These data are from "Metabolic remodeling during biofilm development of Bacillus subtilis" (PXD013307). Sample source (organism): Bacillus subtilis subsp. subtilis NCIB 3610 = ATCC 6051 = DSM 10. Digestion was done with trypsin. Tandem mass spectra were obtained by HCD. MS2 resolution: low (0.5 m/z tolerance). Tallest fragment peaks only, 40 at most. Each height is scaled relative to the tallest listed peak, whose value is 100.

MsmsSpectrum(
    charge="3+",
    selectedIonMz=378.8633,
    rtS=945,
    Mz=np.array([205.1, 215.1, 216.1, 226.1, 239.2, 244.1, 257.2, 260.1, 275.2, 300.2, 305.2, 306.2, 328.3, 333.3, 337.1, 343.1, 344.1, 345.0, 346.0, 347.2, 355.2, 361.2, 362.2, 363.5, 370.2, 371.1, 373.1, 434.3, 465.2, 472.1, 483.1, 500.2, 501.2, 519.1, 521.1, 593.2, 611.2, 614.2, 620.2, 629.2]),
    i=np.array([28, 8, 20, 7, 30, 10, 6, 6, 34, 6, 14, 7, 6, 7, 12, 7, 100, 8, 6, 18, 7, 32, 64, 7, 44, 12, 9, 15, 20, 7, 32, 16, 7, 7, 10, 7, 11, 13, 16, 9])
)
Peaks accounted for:
y2	260.1
y3	347.2
y4	434.3
y5	521.1
b4	500.2
b5	614.2
b2-NH3	239.2
b4-NH3	483.1
prec-H2O+++	373.1
Leading candidate: VRDENSSSLK
Chance of being right: 99%
Next best: none close
Modified residues: none
Chemical formula: C45H79N15O19
Mass error: +0.4 ppm
Backbone bonds with an ion: 5 of 9
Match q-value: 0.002
Order not fixed by the main ion series: V1-E4, L9-K10